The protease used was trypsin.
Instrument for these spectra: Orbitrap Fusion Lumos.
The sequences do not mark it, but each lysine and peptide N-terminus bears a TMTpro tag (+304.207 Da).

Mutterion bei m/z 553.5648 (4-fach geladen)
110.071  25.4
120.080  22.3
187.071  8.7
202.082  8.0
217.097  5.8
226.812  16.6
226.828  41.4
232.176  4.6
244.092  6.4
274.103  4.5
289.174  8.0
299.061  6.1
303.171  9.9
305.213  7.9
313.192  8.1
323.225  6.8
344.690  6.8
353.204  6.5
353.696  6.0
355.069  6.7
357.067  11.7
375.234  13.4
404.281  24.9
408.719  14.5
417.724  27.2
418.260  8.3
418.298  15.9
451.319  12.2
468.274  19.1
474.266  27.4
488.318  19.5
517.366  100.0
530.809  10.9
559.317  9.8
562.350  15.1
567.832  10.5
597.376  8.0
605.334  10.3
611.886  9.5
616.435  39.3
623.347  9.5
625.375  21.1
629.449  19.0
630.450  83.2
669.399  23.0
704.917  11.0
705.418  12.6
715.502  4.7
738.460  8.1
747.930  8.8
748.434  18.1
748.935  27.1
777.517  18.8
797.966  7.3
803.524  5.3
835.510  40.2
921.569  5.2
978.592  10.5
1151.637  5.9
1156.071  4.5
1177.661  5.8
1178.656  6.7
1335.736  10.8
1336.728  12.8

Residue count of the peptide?
Residue count: 16.

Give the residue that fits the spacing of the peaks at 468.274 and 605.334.
Measured gap 137.060 versus residue mass 137.059: a match to histidine (H).

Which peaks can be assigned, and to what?
375.234 [y3+ +SLR]; 488.318 [y4+ +I]; 625.375 [y5+ +H]; 313.192 [y5++]; 738.460 [y6+ +L]; 835.510 [y7+ +P]; 418.260 [y7++]; 1151.637 [y10+ +GQM]; 468.274 [b1+ +Y]; 605.334 [b2+ +H]; 303.171 [b2++]; 353.696 [b3++ +T]; 417.724 [b4++ +Q]; 474.266 [b5++ +L]; 530.809 [b6++ +L]; 559.317 [b7++ +G]; 623.347 [b8++ +Q]; 344.690 [b3-H2O++]; 408.719 [b4-H2O++]; 110.071 [H immonium]; 305.213 [tag ion]

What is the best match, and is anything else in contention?
YHTQLLGQMPLHISLR 99%